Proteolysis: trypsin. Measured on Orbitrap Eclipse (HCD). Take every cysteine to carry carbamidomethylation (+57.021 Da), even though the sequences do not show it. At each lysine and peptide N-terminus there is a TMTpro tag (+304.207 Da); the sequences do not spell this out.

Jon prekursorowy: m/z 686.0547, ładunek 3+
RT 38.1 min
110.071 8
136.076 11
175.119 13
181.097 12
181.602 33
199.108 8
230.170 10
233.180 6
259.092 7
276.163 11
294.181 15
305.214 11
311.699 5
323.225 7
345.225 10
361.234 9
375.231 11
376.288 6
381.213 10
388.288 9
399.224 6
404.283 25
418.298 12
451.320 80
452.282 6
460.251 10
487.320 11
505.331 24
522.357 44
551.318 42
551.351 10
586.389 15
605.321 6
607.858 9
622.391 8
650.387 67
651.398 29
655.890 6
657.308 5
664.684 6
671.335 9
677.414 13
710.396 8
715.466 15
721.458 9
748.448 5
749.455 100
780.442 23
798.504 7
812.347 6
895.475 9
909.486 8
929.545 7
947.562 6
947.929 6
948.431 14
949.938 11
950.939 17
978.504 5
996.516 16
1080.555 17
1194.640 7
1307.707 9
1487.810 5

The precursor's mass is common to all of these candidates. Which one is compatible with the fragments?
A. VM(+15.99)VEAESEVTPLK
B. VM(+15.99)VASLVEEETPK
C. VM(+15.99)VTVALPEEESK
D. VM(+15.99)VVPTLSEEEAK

D: VM(+15.99)VVPTLSEEEAK. b and y ions with a match: 4 for A, 4 for B, 4 for C and 12 for D.

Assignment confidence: very strong
Interpreted peaks:
ion	m/z
internal-PT-H2O	181.097
internal-PT	199.108
internal-EE	259.092
cleaved tag	305.214
a1+	376.288
internal-PTLS	399.224
b1+	404.283
y1+	451.320
b2-CH4SO+	487.320
y2-NH3+	505.331
y2+	522.357
b2+	551.318
b3-CH4SO+	586.389
a3+	622.391
b3+	650.387
y3+	651.398
internal-PTLSEE	657.308
a4+	721.458
b4+	749.455
y4+	780.442
y5+	909.486
b6-H2O+	929.545
b6+	947.562
y6-H2O+	978.504
y6+	996.516
y9+	1307.707